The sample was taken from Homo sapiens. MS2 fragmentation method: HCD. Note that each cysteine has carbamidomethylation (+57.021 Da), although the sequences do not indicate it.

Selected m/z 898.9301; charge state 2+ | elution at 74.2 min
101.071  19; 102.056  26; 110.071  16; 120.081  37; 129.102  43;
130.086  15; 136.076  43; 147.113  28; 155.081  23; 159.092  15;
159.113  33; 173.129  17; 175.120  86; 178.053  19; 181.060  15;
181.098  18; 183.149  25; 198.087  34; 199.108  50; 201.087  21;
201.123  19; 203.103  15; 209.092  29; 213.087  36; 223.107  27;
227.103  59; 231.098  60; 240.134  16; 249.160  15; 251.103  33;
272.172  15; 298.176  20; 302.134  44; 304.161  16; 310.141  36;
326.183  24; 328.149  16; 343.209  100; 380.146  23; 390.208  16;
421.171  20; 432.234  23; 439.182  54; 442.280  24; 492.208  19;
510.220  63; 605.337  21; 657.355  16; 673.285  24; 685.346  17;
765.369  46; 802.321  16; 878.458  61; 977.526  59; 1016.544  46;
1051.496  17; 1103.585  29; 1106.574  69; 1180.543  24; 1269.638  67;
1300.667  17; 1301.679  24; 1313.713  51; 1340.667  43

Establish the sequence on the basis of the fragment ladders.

Precursor m/z 898.9301, charge 2+, neutral mass 1795.846 Da.

Take water plus a proton (19.018) as the start and read the y series from the C-terminus:
y1 175.120: +156.102 = R
y3 343.209: +168.089 = a gap that may be A + P (this step gives no order)
y4 442.280: +99.071 = V
y5 605.337: +163.057 = Y
y6 765.369: +160.032 = C(+57.02)
y7 878.458: +113.089 = L/I
y8 977.526: +99.068 = V
y9 1106.574: +129.048 = E
y10 1269.638: +163.064 = Y
y11 1340.667: +71.029 = A
Remaining mass between the last y ion and MH+: 456.19 = a gap, left open

b ions, from the N-terminus, starting at a proton (1.007):
b2 227.103: +226.096 = a gap that may be E + P (this step gives no order)
b3 328.149: +101.046 = T

Across the two ladders, b 328.149 to the complement of y 1340.667: 129.04 = E

The steps fix (226.096 Da)TEAYEVLCYV(168.089 Da)R, where a mass stands for residues that they leave open. L stands for leucine or isoleucine, which have the same mass.

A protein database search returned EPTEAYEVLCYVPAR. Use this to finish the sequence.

226.096 Da is EP, whose residues add up to 226.095.
168.089 Da is PA, whose residues add up to 168.090.
Whole peptide: calculated 1795.845 Da, measured 1795.846.

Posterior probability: 99%
Labelled peaks:
- 102.056: a1
- 136.076: Y immonium
- 175.120: y1
- 199.108: a2
- 201.087: internal-EA
- 203.103: internal-TE-CO
- 209.092: b2-H2O
- 213.087: internal-TE-H2O
- 227.103: b2
- 231.098: internal-TE
- 302.134: internal-TEA
- 310.141: b3-H2O
- 326.183: y3-NH3
- 328.149: b3
- 343.209: y3
- 439.182: b4-H2O
- 442.280: y4
- 510.220: b5-H2O
- 605.337: y5
- 673.285: b6-H2O
- 765.369: y6
- 802.321: b7-H2O
- 878.458: y7
- 977.526: y8
- 1106.574: y9
- 1269.638: y10
- 1340.667: y11